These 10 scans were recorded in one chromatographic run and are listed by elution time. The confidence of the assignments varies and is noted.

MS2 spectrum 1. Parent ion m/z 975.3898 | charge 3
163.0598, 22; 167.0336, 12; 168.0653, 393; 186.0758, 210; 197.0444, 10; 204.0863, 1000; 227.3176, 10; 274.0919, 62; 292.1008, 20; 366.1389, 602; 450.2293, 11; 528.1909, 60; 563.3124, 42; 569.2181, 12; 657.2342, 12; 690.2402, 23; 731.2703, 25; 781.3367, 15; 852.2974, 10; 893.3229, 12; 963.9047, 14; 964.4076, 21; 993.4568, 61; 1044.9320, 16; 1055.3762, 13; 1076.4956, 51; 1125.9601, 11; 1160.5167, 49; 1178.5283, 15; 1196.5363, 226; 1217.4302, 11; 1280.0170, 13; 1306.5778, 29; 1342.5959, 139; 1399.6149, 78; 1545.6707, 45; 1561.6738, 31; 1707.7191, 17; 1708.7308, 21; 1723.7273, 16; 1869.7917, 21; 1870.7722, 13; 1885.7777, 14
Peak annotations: 450.2293 -> y4, 563.3124 -> y5 +I, 168.0653 -> HexNAc-2H2O oxonium, 186.0758 -> HexNAc-H2O oxonium, 204.0863 -> HexNAc oxonium, 366.1389 -> HexHexNAc oxonium, 528.1909 -> Hex2HexNAc oxonium, 781.3367 -> Y3++, 993.4568 -> Y0, 1196.5363 -> Y1, 1342.5959 -> Y1+Fuc, 1399.6149 -> Y2, 1545.6707 -> Y2+Fuc, 1561.6738 -> Y3, 1723.7273 -> Y4, 1885.7777 -> Y5
Best hit: NNSDISSTR with an N-glycan of about 1931 Da, composition not settled, 90%
Measured neutral mass: 2923.148 Da

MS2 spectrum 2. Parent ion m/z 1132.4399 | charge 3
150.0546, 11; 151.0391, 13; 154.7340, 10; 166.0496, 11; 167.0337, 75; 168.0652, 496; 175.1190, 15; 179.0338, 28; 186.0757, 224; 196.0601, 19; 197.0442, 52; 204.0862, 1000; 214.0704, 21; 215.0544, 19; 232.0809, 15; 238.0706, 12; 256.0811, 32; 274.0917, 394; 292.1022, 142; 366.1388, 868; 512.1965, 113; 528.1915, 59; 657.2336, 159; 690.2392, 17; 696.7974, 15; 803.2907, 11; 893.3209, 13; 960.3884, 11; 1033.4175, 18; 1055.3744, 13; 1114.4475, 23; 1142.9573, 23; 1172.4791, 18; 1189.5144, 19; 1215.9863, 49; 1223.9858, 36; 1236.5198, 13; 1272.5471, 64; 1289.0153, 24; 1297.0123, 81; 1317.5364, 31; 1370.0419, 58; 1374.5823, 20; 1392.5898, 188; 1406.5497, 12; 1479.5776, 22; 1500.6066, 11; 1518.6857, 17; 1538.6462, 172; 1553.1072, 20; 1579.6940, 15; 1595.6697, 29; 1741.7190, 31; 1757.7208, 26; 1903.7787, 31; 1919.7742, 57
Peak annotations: no assignments
Best hit: no confident match
Measured neutral mass: 3394.298 Da

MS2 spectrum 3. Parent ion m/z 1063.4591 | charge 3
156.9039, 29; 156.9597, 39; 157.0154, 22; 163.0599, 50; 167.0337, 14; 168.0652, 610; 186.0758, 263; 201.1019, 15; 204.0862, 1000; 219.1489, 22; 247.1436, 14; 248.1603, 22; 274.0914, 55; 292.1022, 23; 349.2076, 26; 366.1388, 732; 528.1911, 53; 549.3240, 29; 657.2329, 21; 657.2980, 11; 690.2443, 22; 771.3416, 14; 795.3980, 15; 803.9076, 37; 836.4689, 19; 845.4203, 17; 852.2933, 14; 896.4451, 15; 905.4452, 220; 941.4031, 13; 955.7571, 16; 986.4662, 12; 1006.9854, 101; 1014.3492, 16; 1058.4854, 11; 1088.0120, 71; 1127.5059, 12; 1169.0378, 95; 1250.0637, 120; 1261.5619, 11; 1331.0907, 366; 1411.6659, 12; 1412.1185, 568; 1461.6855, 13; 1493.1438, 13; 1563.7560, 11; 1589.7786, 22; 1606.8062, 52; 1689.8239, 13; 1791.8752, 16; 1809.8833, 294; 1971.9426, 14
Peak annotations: 248.1603 -> y2 +TK, 349.2076 -> y3 +T, 549.3240 -> y5 +SL, 836.4689 -> y8 +STV, 247.1436 -> b2 +FV, 657.2980 -> b6, 771.3416 -> b7 +N, 1058.4854 -> b10 +STV, 941.4031 -> b9-H2O, 1127.5059 -> b11-H2O, 219.1489 -> a2, 168.0652 -> HexNAc-2H2O oxonium, 186.0758 -> HexNAc-H2O oxonium, 204.0862 -> HexNAc oxonium, 366.1388 -> HexHexNAc oxonium, 528.1911 -> Hex2HexNAc oxonium, 803.9076 -> Y0++, 905.4452 -> Y1++, 1006.9854 -> Y2++, 1088.0120 -> Y3++, 1169.0378 -> Y4++, 1250.0637 -> Y5++, 1606.8062 -> Y0, 1809.8833 -> Y1
Best hit: FVEGSHNSTVSLTTK plus an N-glycan near 1582 Da; its composition is open, 90%
Measured neutral mass: 3187.355 Da

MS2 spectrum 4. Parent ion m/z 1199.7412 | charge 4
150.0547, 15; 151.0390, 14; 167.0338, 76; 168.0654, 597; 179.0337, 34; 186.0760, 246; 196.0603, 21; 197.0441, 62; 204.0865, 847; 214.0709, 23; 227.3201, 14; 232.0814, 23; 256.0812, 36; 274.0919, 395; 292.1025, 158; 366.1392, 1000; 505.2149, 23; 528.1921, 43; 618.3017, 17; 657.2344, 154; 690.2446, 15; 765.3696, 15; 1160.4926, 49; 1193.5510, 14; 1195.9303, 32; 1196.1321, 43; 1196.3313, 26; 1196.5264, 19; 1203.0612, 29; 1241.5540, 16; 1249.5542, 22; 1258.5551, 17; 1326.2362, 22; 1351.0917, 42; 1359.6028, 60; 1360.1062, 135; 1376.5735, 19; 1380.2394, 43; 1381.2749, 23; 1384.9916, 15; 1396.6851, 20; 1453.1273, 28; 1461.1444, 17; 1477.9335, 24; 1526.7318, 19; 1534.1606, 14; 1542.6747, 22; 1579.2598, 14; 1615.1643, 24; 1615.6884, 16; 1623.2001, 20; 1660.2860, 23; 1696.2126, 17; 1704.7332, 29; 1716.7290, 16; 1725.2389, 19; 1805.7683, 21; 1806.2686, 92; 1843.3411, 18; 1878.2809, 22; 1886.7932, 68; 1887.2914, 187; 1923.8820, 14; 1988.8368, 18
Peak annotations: no assignments
Best hit: unknown
Measured neutral mass: 4794.936 Da

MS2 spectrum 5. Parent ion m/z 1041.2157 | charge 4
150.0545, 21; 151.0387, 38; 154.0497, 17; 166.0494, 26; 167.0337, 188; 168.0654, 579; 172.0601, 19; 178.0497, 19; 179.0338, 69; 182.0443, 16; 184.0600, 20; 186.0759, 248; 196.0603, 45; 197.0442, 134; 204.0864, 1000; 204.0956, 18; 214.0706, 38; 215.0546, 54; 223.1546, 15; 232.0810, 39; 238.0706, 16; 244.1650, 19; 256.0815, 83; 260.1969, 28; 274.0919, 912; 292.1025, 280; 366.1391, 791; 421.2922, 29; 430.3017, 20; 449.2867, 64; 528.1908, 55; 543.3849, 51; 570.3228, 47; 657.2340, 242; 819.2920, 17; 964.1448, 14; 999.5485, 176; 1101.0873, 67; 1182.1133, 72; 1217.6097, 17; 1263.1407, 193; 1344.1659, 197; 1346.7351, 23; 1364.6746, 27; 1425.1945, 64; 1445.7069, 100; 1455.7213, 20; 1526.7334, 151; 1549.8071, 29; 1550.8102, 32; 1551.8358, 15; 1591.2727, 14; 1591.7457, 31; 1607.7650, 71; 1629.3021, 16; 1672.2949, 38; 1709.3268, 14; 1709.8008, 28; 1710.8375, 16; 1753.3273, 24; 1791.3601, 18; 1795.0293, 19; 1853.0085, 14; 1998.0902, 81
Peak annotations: 260.1969 -> y2 +IK, 430.3017 -> y4 +GL, 543.3849 -> y5 +I, 1346.7351 -> y12, 449.2867 -> b4, 421.2922 -> a4, 168.0654 -> HexNAc-2H2O oxonium, 186.0759 -> HexNAc-H2O oxonium, 204.0864 -> HexNAc oxonium, 274.0919 -> NeuAc-H2O oxonium, 292.1025 -> NeuAc oxonium, 366.1391 -> HexHexNAc oxonium, 528.1908 -> Hex2HexNAc oxonium, 657.2340 -> HexHexNAcNeuAc oxonium, 999.5485 -> Y1++, 1101.0873 -> Y2++, 1182.1133 -> Y3++, 1263.1407 -> Y4++, 1344.1659 -> Y5++, 1998.0902 -> Y1
Best hit: VVLHPN[Glycan:HexNAc4Hex6NeuAc2]YSQVDIGLIK, 90%
Formula: C173H281N27O89
Intensity explained: 75%
Bonds covered: 4 of 15
Measured neutral mass: 4160.834 Da

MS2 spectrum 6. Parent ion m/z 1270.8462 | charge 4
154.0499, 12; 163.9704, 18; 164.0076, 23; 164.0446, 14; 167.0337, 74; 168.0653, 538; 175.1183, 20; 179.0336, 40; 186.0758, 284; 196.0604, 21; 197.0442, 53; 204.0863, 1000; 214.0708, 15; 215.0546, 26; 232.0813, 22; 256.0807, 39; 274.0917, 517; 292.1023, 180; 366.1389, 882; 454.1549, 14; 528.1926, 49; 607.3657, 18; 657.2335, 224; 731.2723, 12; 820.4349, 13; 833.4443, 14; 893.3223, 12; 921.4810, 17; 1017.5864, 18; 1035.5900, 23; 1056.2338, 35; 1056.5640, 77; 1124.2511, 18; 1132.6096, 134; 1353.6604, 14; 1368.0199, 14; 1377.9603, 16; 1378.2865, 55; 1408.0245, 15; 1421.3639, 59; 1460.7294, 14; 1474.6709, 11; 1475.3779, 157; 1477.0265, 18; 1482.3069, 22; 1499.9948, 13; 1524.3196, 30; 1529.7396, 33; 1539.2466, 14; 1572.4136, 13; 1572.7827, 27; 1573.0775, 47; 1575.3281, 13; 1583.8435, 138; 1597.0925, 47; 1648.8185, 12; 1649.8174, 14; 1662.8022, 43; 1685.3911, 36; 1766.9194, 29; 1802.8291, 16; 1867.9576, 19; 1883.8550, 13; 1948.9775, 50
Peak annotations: 175.1183 -> y1 +R, 820.4349 -> y7, 921.4810 -> y8 +T, 607.3657 -> b5, 1017.5864 -> b9, 1132.6096 -> b10 +D, 168.0653 -> HexNAc-2H2O oxonium, 186.0758 -> HexNAc-H2O oxonium, 204.0863 -> HexNAc oxonium, 274.0917 -> NeuAc-H2O oxonium, 292.1023 -> NeuAc oxonium, 366.1389 -> HexHexNAc oxonium, 528.1926 -> Hex2HexNAc oxonium, 657.2335 -> HexHexNAcNeuAc oxonium, 1056.2338 -> Y1+++, 1482.3069 -> Y0++, 1583.8435 -> Y1++, 1685.3911 -> Y2++, 1056.5640 -> Y1+++ isotope
Best hit: LSLHRPALEDLLLGSEAN[Glycan:HexNAc5Hex5NeuAc1]LTC[Carbamidomethyl]TLTGLR, 90%
Formula: C209H351N43O99S
Intensity explained: 77%
Bonds covered: 6 of 26
Measured neutral mass: 5079.356 Da

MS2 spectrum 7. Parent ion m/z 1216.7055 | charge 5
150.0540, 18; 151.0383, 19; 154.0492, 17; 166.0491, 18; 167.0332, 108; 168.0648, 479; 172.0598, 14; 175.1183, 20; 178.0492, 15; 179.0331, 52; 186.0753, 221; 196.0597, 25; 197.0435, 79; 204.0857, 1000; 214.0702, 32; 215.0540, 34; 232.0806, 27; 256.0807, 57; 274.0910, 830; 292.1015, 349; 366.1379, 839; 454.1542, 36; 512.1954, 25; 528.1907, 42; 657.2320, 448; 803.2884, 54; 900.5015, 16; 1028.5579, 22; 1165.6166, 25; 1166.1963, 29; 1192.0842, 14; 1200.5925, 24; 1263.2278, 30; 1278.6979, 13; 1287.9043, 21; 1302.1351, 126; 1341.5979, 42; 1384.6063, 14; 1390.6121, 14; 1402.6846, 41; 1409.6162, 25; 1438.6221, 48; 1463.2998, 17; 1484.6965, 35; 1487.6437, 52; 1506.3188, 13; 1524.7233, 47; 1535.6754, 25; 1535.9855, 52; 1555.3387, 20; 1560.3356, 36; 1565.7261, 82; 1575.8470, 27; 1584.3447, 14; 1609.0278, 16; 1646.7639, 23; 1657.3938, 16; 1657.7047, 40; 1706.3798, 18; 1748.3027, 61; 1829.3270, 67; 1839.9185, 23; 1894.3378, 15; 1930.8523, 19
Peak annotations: 175.1183 -> y1 +R, 900.5015 -> y7, 1028.5579 -> y8 +Q, 1165.6166 -> y9 +H, 1278.6979 -> y10 +I, 168.0648 -> HexNAc-2H2O oxonium, 186.0753 -> HexNAc-H2O oxonium, 204.0857 -> HexNAc oxonium, 274.0910 -> NeuAc-H2O oxonium, 292.1015 -> NeuAc oxonium, 366.1379 -> HexHexNAc oxonium, 528.1907 -> Hex2HexNAc oxonium, 657.2320 -> HexHexNAcNeuAc oxonium, 1200.5925 -> Y0++, 1302.1351 -> Y1++, 1484.6965 -> Y3++, 1565.7261 -> Y4++, 1646.7639 -> Y5++
Best hit: FNLTETSEAEIHQSFQHLLR plus an N-glycan near 3679 Da; its composition is open, 90%
Measured neutral mass: 6078.491 Da

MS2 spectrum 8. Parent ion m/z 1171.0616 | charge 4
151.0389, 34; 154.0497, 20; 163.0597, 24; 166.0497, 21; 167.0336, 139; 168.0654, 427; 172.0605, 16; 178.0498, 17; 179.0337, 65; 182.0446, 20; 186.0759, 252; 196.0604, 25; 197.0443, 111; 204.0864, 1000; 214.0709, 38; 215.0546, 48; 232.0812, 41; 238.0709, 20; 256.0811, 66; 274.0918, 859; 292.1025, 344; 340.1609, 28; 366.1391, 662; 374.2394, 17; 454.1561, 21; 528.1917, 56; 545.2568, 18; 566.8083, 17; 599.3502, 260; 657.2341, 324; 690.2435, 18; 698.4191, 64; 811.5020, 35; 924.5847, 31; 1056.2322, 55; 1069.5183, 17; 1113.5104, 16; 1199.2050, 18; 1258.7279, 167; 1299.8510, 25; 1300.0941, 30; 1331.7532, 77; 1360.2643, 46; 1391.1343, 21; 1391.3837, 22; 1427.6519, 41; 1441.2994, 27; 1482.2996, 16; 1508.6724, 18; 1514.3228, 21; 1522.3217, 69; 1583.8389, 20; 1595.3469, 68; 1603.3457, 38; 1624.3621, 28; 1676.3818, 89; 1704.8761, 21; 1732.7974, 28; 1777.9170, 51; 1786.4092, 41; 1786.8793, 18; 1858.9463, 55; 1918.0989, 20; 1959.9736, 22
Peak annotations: 374.2394 -> y3 +NLK, 599.3502 -> y5 +PQ, 698.4191 -> y6 +V, 811.5020 -> y7 +L, 924.5847 -> y8 +I, 168.0654 -> HexNAc-2H2O oxonium, 186.0759 -> HexNAc-H2O oxonium, 204.0864 -> HexNAc oxonium, 274.0918 -> NeuAc-H2O oxonium, 292.1025 -> NeuAc oxonium, 366.1391 -> HexHexNAc oxonium, 528.1917 -> Hex2HexNAc oxonium, 657.2341 -> HexHexNAcNeuAc oxonium, 1258.7279 -> Y1++, 1331.7532 -> Y1+Fuc++, 1360.2643 -> Y2++, 1441.2994 -> Y3++, 1522.3217 -> Y4++, 1603.3457 -> Y5++, 340.1609 -> internal-PQN
Best hit: VGQLQLSHNLSLVILVPQNLK plus an N-glycan near 2368 Da; its composition is open, 90%
Measured neutral mass: 4680.217 Da

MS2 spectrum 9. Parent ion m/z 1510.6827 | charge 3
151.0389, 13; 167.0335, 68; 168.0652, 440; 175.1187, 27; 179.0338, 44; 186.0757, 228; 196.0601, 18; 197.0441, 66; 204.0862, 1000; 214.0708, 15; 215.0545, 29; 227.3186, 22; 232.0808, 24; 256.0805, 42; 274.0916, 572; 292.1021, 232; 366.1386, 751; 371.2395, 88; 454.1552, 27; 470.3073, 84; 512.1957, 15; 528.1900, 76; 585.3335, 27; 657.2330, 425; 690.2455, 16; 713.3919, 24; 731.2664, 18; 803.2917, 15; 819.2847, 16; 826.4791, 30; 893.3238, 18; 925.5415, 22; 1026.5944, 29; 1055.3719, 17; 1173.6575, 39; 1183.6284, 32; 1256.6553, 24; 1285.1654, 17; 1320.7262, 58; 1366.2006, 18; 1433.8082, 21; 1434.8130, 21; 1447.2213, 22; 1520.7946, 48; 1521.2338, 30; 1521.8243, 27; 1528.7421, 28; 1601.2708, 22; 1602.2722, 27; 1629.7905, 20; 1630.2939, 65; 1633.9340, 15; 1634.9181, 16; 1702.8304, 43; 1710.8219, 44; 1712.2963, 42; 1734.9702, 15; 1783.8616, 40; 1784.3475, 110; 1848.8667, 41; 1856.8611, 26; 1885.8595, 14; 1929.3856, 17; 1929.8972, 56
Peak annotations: 175.1187 -> y1 +R, 371.2395 -> y3 +PV, 470.3073 -> y4 +V, 585.3335 -> y5 +D, 713.3919 -> y6 +Q, 826.4791 -> y7 +L, 925.5415 -> y8 +V, 1026.5944 -> y9 +T, 1173.6575 -> y10 +F, 1320.7262 -> y11 +F, 1433.8082 -> y12 +L, 1633.9340 -> y14 +LS, 1734.9702 -> y15 +T, 168.0652 -> HexNAc-2H2O oxonium, 186.0757 -> HexNAc-H2O oxonium, 204.0862 -> HexNAc oxonium, 274.0916 -> NeuAc-H2O oxonium, 292.1021 -> NeuAc oxonium, 366.1386 -> HexHexNAc oxonium, 528.1900 -> Hex2HexNAc oxonium, 657.2330 -> HexHexNAcNeuAc oxonium, 1183.6284 -> Y1++, 1285.1654 -> Y2++, 1366.2006 -> Y3++, 1447.2213 -> Y4++, 1434.8130 -> y12 isotope
Best hit: VSNQTLSLFFTVLQDVPVR carrying about 2367 Da of N-glycan of unsettled composition, 90%
Measured neutral mass: 4529.026 Da

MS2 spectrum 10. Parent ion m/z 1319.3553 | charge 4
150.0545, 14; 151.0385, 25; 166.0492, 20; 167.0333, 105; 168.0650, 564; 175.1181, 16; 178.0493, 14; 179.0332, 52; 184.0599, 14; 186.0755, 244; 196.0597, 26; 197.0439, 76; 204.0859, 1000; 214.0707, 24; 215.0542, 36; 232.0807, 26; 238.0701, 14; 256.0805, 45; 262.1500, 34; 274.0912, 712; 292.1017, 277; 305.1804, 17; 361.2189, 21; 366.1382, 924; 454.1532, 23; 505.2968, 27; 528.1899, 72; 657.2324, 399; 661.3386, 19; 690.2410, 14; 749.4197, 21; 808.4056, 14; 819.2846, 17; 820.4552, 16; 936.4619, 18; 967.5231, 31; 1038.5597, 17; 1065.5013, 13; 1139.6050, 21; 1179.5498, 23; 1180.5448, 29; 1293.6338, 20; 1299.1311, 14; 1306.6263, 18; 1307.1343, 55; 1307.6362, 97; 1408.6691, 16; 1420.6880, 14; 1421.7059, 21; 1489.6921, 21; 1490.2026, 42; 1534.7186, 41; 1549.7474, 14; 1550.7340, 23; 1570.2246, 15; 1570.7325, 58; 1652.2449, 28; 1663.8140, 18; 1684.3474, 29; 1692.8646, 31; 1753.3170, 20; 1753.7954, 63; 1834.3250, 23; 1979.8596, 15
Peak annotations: no assignments
Best hit: no confident match
Measured neutral mass: 5273.392 Da

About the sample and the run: Enzymatic digestion was performed using trypsin. Fragmentation technique: HCD.